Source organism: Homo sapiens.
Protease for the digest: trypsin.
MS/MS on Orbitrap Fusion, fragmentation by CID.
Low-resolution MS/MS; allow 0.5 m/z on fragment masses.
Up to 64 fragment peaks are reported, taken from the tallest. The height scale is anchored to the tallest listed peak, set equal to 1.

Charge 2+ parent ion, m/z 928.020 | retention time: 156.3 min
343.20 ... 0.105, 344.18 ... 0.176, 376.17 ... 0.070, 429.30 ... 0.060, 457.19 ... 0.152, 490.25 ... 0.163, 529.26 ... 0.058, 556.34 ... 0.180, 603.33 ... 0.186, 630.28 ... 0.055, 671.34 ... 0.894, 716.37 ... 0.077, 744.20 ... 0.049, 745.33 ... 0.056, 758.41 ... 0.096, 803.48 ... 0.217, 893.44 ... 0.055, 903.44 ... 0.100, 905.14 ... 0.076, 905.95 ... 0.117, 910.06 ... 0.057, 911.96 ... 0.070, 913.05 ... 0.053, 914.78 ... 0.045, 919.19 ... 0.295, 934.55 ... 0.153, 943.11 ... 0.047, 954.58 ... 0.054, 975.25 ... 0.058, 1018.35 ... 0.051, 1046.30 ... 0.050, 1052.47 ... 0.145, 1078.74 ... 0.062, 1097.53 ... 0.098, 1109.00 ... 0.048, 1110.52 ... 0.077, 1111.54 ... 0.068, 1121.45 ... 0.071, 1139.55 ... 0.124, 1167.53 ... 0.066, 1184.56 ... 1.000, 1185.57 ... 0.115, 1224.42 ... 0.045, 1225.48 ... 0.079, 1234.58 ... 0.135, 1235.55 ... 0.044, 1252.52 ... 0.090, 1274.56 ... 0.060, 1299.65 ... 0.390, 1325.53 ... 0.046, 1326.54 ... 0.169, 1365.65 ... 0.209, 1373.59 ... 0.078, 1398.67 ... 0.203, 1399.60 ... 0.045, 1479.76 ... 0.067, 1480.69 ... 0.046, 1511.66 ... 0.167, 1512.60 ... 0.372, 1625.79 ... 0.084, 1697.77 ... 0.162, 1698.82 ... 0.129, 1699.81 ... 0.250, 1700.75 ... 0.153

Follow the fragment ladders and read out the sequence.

Precursor record: m/z 928.020 | charge 2+ | neutral mass 1854.025 Da.

Reading from the C-terminal end, the y series starts at water plus a proton (19.018):
y1 376.17: +357.15 = K(+229.16)
y2 490.25: +114.08 = N
y3 603.33: +113.08 = L/I
y4 716.37: +113.04 = L/I
y5 803.48: +87.11 = S
y6 934.55: +131.07 = M
y7 1097.53: +162.98 = Y
y8 1184.56: +87.03 = S
y9 1299.65: +115.09 = D
y10 1398.67: +99.02 = V
y11 1511.66: +112.99 = L/I
What is left from the last y ion to MH+: 343.37 = N with the terminal +229.16

b series, N-terminal end first, starting from the mass of a proton (1.007):
b1 344.18: +343.17 = N with the terminal +229.16
b2 457.19: +113.01 = L/I
b3 556.34: +99.15 = V
b4 671.34: +115.00 = D
b5 758.41: +87.07 = S
b7 1052.47: +294.06 = perhaps F + F, or F + M(+15.99), or M + Y, or M(+15.99) + M(+15.99) (order unknown)
b8 1139.55: +87.08 = S
b9 1252.52: +112.97 = L/I
b10 1365.65: +113.13 = L/I
b11 1479.76: +114.11 = N
From: last b ion; to: whole peptide (MH+ - H2O); difference: 357.26 = K(+229.16)

The peptide [TMT6plex]-NLVDSYMSIINK[TMT6plex] is the match, with a theoretical mass of 1854.033 Da. Note that the steps do not separate L from I.

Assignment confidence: 99%
Peak identities: 344.18 [b1]; 376.17 [y1]; 429.30 [a2]; 457.19 [b2]; 490.25 [y2]; 556.34 [b3]; 603.33 [y3]; 671.34 [b4]; 716.37 [y4]; 758.41 [b5]; 803.48 [y5]; 893.44 [a6]; 903.44 [b6-18]; 919.19 [prec-18(2+)]; 934.55 [y6]; 1052.47 [b7]; 1097.53 [y7]; 1121.45 [b8-18]; 1139.55 [b8]; 1167.53 [y8-17]; 1184.56 [y8]; 1185.57 [y8 isotope]; 1234.58 [b9-18]; 1252.52 [b9]; 1299.65 [y9]; 1365.65 [b10]; 1398.67 [y10]; 1399.60 [y10 isotope]; 1479.76 [b11]; 1480.69 [b11 isotope]; 1511.66 [y11]